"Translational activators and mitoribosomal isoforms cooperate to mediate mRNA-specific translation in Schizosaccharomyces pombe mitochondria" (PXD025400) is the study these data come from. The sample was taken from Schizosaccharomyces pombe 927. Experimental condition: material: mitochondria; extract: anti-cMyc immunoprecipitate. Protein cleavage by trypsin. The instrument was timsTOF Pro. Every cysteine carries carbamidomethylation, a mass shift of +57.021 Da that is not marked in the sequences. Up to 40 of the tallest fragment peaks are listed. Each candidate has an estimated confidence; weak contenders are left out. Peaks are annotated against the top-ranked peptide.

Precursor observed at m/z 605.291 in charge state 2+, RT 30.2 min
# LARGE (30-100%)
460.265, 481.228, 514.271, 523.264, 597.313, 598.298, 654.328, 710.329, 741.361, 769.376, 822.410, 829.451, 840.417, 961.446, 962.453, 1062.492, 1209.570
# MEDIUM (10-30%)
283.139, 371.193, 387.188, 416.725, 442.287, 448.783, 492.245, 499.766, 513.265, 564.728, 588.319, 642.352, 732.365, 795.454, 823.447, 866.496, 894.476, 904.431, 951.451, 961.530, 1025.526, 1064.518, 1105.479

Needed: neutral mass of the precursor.
The calculation (m/z − 1.00728) × 2 returns 1208.567 Da.

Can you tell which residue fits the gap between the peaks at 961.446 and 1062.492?
The step is 101.046; threonine (T) has residue mass 101.048 and matches it.

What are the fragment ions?
  597.313 y5
  654.328 y6 +G
  741.361 y7 +S
  371.193 y7++
  904.431 y8 +Y
  961.446 y9 +G
  481.228 y9++
  1062.492 y10 +T
  1209.570 precursor
  962.453 y9 isotope

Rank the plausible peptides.
FTGYSGPHSTR 99%
Probable co-eluting peptide: EKEIADQYGR (2+), giving b3 387.188, y4 523.264, y7 822.410, y8 951.451